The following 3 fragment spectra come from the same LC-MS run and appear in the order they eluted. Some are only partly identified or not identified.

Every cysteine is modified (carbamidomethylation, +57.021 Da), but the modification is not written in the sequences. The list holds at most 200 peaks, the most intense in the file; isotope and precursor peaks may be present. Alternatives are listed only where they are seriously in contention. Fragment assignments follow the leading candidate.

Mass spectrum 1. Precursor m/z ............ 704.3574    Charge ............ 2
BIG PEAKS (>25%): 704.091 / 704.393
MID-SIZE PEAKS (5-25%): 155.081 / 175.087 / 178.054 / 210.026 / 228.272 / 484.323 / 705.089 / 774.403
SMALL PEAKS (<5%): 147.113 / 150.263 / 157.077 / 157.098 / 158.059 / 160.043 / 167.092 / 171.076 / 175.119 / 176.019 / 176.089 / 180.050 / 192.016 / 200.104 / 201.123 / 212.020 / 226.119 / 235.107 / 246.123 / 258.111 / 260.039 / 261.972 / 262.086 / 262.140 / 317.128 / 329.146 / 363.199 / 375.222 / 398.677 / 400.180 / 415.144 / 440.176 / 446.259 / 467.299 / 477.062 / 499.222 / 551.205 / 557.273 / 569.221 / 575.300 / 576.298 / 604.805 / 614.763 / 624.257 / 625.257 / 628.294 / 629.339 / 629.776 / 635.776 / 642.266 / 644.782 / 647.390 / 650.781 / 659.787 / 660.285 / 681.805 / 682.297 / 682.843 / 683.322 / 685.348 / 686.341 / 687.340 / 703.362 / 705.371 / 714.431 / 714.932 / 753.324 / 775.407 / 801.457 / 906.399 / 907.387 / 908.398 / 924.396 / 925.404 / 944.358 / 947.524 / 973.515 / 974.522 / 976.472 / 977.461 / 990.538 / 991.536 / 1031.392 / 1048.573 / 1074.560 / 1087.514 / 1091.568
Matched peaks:
- y1 +R, 175.119
- y4 +PIV, 484.323
- y5 +Y, 647.390
- y8 +GDK(carb), 990.538
- b2 +GV, 157.098
- b3 +C, 317.128
- b8, 924.396
- y4-NH3, 467.299
- y6-NH3, 801.457
- y8-NH3, 973.515
- y9-NH3, 1074.560
- b8 isotope, 925.404
- y8-NH3 isotope, 974.522
- y8 isotope, 991.536
ID: GVCTGDK(carb)YPIVR 0.35

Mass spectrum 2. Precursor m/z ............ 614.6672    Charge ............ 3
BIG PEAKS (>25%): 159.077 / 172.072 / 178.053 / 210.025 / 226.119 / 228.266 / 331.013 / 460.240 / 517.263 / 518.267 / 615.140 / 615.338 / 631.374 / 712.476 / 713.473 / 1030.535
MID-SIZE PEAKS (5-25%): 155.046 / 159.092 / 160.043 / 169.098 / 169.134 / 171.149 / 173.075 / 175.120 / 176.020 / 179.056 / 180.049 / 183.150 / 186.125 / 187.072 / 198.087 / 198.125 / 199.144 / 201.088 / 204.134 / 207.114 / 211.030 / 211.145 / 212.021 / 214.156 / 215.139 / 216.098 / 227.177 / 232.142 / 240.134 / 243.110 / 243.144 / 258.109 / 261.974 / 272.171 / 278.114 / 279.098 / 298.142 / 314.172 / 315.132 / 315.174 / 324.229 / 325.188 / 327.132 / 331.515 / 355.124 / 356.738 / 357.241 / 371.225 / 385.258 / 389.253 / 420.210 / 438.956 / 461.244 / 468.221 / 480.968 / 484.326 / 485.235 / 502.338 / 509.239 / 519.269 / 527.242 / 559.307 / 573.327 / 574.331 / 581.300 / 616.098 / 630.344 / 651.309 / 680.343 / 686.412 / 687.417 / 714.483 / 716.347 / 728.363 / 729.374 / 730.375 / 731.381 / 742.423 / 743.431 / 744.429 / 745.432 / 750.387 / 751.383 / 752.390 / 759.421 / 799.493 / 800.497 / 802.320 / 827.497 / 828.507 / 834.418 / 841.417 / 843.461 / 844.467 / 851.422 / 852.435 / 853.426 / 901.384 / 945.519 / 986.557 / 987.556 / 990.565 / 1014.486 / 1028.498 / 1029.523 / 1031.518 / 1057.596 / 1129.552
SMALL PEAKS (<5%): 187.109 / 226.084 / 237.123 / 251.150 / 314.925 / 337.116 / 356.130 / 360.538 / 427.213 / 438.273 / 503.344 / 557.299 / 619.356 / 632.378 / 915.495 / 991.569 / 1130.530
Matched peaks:
- y3 +NKK, 389.253
- y4 +L, 502.338
- y6 +PL, 712.476
- y6++, 356.738
- y7 +D, 827.497
- y8 +Y, 990.565
- b3 +VPQ, 325.188
- b8, 750.387
- b9 +T, 851.422
- b10 +Y, 1014.486
- y4-H2O, 484.326
- b9-NH3, 834.418
- a2, 169.134
- y6++ isotope, 357.241
- y4 isotope, 503.344
- y6 isotope, 713.473
- y7 isotope, 828.507
- y8 isotope, 991.569
ID: VPQPAEGATYDPLLNKK with an M+1 precursor 0.65

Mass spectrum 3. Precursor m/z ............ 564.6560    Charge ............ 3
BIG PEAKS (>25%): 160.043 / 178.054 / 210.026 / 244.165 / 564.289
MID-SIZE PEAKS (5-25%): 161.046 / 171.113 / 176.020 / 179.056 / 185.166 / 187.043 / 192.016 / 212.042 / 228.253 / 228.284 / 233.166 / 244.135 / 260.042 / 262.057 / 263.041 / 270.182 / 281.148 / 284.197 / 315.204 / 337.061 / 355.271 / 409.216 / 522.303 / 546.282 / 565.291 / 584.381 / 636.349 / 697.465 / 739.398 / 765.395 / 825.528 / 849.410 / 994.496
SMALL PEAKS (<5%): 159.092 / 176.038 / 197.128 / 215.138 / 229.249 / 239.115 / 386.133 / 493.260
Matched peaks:
- y2 +PK, 244.165
- y3 +A, 315.204
- y6 +GIV, 584.381
- y7 +L, 697.465
- y8 +Q, 825.528
- b2 +HT, 239.115
- b4 +IG, 409.216
- b5 +L, 522.303
- b6 +N, 636.349
- b7 +E, 765.395
- b9 +TQ, 994.496
- b8-NH3, 849.410
- int. GIV, 270.182
- int. IGL, 284.197
ID: HTIGLNETQLGIVAPK with an M+1 precursor 0.99
Modified residues: none; Share of listed intensity explained: 24%; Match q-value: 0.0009

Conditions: Derived from Temnothorax nylanderi. Haemolymph in ammonium bicarbonate, reduced (DTT), alkylated (iodoacetamide), LysC/trypsin digested, C18 StageTip; nanoLC 50 cm C18, 90 min gradient, Orbitrap Exploris 480 Top20 DDA with HCD. The sample was digested using trypsin. Peptides were fragmented with HCD.